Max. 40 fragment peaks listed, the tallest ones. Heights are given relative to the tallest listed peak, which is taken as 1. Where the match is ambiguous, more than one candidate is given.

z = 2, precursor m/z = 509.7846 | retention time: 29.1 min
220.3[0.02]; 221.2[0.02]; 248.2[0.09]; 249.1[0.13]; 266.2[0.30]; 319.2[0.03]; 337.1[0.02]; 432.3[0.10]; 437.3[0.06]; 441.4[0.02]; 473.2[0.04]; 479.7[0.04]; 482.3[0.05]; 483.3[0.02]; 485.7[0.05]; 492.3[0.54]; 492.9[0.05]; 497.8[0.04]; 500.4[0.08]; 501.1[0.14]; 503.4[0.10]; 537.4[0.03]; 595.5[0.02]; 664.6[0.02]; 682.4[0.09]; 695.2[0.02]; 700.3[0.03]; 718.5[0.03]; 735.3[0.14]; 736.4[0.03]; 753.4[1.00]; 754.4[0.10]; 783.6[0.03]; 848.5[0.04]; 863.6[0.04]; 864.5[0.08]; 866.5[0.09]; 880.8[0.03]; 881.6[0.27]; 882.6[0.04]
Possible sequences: {"HQASISELK(+6)": 0.99}
PTMs: a heavy SILAC label on K9; Calculated mass: 1017.5550 Da; Explained intensity: 67%; Backbone bonds with an ion: 5 of 8; From protein: Band 4.1-like protein 2 (Epb41l2, O70318); Neutral mass: 1017.555 Da
Peak labels:
  248.2 b2-H2O or y2-H2O
  249.1 b2-NH3
  266.2 y2 or b2
  319.2 b3-H2O
  337.1 b3
  432.3 y8-H2O++
  441.4 y8++
  482.3 y4
  483.3 y4 13C
  501.1 prec-H2O++
  537.4 b5
  595.5 y5
  682.4 y6
  735.3 b7-H2O
  753.4 y7 or b7
  848.5 b8-H2O
  863.6 y8-H2O
  864.5 y8-NH3
  866.5 b8
  881.6 y8
  882.6 y8 13C

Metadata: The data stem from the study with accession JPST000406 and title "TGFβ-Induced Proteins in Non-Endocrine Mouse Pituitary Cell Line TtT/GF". The sample was taken from Mus musculus. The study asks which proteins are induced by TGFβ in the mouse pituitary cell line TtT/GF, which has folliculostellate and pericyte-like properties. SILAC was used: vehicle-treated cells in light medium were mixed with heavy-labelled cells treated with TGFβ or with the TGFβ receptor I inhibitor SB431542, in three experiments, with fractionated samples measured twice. Conditions of this sample: strain: TtT/GF; material: cultured cells; silac mix: vehicle (light) and SB431542 TGFβ receptor I inhibitor (heavy); fraction: fraction 12. Digestion of the proteins employed trypsin. Data acquired on LTQ Orbitrap. Low-resolution MS/MS; allow 0.5 m/z on fragment masses.